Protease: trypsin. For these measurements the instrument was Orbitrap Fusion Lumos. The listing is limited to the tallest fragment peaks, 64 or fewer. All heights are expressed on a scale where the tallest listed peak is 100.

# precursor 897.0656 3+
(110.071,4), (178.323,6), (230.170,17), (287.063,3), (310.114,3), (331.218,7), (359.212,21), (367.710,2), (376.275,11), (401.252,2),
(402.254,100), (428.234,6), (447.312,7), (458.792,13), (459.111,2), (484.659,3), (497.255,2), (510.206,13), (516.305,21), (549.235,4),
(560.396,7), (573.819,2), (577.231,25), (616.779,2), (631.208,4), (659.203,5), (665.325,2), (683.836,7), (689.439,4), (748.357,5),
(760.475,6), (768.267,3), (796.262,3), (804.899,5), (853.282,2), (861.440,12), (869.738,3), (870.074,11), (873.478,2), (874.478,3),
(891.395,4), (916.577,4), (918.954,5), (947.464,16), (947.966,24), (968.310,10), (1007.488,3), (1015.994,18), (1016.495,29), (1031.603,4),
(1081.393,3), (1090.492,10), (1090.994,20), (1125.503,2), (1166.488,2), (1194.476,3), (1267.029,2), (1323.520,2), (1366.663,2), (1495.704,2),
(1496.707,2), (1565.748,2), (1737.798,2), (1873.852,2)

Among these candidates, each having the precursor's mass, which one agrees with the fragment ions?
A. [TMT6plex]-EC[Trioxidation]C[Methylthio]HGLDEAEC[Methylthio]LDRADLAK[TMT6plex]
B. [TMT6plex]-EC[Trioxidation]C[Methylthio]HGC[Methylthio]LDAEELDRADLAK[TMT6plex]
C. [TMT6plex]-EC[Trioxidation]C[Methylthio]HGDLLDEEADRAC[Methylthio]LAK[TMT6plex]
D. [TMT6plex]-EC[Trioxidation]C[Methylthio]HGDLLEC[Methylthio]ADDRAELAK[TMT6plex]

[TMT6plex]-EC[Trioxidation]C[Methylthio]HGDLLEC[Methylthio]ADDRAELAK[TMT6plex], candidate D. Matched ions (b and y): 14 for A, 12 for B, 20 for C and 30 for D.

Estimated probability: 0.90
What each peak is:
- y1+ +K[TMT6plex], 376.275
- y2+ +A, 447.312
- y3+ +L, 560.396
- y4+ +E, 689.439
- y5+ +A, 760.475
- y6+ +R, 916.577
- y6++, 458.792
- y7+ +D, 1031.603
- y7++, 516.305
- y8++ +D, 573.819
- y10+ +C[Methylthio]A, 1366.663
- y10++, 683.836
- y11+ +E, 1495.704
- y11++, 748.357
- y12++ +L, 804.899
- y13++ +L, 861.440
- y14++ +D, 918.954
- y15++ +G, 947.464
- y16++ +H, 1015.994
- y17++ +C[Methylthio], 1090.492
- b1+ +[TMT6plex]-E, 359.212
- b2+ +C[Trioxidation], 510.206
- b3+ +C[Methylthio], 659.203
- b4+ +H, 796.262
- b5+ +G, 853.282
- b6+ +D, 968.310
- b6++, 484.659
- b7+ +L, 1081.393
- b8+ +L, 1194.476
- b9+ +E, 1323.520
- y16-NH3++, 1007.488
- a1+, 331.218
- a3+, 631.208
- a4+, 768.267
- a8+, 1166.488
- p-NH3+++, 891.395
- internal C[Methylthio]H, 287.063
- internal HGD, 310.114
- internal C[Methylthio]HGD, 459.111
- immonium H, 110.071
- cleaved tag, 230.170
- y15++ isotope, 947.966
- y16++ isotope, 1016.495
- y17++ isotope, 1090.994
- y11+ isotope, 1496.707